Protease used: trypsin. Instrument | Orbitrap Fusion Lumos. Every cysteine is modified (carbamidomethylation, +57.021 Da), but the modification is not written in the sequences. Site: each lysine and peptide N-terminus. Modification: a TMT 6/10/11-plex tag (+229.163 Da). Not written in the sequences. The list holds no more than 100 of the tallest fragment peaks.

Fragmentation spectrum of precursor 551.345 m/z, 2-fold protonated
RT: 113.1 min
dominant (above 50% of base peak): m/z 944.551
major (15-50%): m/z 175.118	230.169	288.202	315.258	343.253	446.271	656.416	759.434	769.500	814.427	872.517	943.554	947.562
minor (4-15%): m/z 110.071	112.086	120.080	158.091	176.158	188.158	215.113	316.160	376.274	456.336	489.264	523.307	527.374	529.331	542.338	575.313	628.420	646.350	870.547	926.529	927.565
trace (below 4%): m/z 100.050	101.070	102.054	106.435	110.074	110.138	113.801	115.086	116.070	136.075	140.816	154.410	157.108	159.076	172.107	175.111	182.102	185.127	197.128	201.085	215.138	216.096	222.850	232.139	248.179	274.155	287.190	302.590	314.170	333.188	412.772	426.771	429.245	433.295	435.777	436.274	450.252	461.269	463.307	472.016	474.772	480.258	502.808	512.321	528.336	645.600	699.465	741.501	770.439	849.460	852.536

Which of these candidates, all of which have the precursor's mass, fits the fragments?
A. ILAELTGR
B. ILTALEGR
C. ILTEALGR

Option A, ILAELTGR. Count of matched b and y ions: 14 for A, 10 for B and 8 for C.

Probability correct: 99%
Assignments:
- E immonium, 102.054
- R-NH3 immonium, 112.086
- y1-H2O, 157.108
- y1-NH3, 158.091
- internal TG, 159.076
- y1, 175.118
- internal LA, 185.127
- internal LT-H2O, 197.128
- internal AE, 201.085
- y2-NH3, 215.113
- internal LT, 215.138
- intact tag, 230.169
- y2, 232.139
- internal LAE, 314.170
- a1, 315.258
- y3-NH3, 316.160
- y3, 333.188
- b1, 343.253
- y4-NH3, 429.245
- y4, 446.271
- b2, 456.336
- b3, 527.374
- p-H2O^2, 542.338
- y5, 575.313
- a4, 628.420
- y6, 646.350
- b4, 656.416
- a5, 741.501
- y7, 759.434
- b5, 769.500
- b6-H2O, 852.536
- b6, 870.547
- b7, 927.565